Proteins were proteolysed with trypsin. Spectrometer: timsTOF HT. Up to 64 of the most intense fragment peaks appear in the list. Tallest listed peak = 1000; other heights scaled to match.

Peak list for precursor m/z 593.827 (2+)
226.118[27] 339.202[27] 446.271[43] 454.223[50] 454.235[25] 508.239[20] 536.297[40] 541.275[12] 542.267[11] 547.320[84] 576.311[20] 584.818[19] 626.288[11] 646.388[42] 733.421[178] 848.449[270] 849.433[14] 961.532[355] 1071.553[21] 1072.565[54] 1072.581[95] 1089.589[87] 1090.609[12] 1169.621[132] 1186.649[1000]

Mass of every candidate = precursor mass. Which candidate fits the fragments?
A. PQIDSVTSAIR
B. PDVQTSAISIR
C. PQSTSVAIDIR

Answer: A
b and y ions matched: 9 for A, 2 for B and 3 for C.

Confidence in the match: 99%
Ion assignments: b2 at 226.12, b3 at 339.20, y4 at 446.27, y10-18^2+ at 536.30, y5 at 547.32, precursor-18^2+ at 584.82, y6 at 646.39, y7 at 733.42, y8 at 848.45, y9 at 961.53, y10-17 at 1072.57, y10 at 1089.59, precursor at 1186.65